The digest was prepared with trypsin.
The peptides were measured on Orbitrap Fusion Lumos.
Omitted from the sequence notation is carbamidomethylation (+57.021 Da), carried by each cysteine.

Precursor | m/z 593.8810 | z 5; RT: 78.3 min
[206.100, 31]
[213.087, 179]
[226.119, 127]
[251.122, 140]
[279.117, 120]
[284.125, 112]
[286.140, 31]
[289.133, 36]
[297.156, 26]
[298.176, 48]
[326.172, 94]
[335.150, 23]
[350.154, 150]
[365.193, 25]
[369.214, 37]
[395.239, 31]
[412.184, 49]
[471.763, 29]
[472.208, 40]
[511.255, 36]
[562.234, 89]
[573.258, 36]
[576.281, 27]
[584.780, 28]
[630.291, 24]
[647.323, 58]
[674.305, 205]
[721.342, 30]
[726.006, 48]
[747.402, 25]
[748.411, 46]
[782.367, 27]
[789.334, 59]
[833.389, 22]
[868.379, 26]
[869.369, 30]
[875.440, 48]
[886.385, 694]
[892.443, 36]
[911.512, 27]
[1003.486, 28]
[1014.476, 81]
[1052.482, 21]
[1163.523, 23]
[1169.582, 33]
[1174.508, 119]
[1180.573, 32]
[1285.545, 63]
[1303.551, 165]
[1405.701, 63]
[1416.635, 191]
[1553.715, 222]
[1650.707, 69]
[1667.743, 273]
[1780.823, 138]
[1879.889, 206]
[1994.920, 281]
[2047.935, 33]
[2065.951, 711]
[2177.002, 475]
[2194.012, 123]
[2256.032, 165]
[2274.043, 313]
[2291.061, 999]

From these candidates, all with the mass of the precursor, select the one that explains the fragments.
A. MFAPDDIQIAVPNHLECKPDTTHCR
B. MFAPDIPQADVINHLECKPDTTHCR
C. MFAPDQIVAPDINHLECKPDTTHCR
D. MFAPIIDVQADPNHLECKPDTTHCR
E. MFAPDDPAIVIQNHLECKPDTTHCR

MFAPDIPQADVINHLECKPDTTHCR, candidate B.

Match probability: 0.99
Interpreted peaks: int(PD) (213.087) | int(PQ) (226.119) | a2 (251.122) | b2 (279.117) | int(APD) (284.125) | int(ADV) (286.140) | int(CK) (289.133) | int(PQA) (297.156) | int(PDI) (326.172) | y2 (335.150) | b3 (350.154) | int(INH) (365.193) | int(PQAD) (412.184) | y3 (472.208) | int(PQADV) (511.255) | b5 (562.234) | y4 (573.258) | y5 (674.305) | y6 (789.334) | y7-18 (868.379) | y7 (886.385) | y8 (1014.476) | y9 (1174.508) | y10-18 (1285.545) | y10 (1303.551) | y11 (1416.635) | y13-17 (1650.707) | y13 (1667.743) | y14 (1780.823) | y15 (1879.889) | y16 (1994.920) | y17-18 (2047.935) | y17 (2065.951) | y18-17 (2177.002) | y18 (2194.012) | y19 (2291.061)